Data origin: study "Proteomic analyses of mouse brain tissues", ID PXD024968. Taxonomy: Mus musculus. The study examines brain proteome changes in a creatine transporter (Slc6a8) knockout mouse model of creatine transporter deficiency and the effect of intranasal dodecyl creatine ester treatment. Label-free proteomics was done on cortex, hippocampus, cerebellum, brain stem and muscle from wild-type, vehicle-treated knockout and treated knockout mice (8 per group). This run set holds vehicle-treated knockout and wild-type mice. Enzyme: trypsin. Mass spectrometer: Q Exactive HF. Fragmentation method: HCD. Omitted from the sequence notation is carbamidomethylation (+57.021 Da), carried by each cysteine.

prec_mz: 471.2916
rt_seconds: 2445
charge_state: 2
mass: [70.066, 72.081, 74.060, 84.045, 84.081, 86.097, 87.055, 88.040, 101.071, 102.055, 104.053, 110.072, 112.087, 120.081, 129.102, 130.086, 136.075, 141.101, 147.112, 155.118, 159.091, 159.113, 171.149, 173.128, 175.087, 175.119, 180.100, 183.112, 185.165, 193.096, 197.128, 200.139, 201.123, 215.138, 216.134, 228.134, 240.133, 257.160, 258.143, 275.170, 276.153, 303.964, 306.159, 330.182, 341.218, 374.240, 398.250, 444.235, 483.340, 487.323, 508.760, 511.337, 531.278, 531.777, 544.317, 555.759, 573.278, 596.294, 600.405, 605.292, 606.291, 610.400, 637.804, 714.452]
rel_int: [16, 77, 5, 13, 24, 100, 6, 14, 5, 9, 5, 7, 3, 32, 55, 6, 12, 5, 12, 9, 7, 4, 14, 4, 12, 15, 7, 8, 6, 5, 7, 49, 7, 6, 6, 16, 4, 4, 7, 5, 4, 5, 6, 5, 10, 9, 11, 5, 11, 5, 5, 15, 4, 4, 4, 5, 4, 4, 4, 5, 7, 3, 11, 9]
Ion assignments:
mz,ion
147.112,y1 +K
275.170,y2 +Q
374.240,y3 +V
487.323,y4 +I
600.405,y5 +L
714.452,y6 +N
228.134,b2 +NI
129.102,y1-H2O
130.086,y1-NH3
257.160,y2-H2O
258.143,y2-NH3
87.055,a1
200.139,a2
341.218,internal-INL
72.081,imm V
84.045,imm Q-NH3
84.081,imm K-NH3
86.097,imm L/I
101.071,imm Q
Top candidate: NINLIVQK - 0.99
Calculated mass: 940.5706 Da; Error: -2.0 ppm; Intensity explained: 55%; Backbone bonds with an ion: 6 of 7; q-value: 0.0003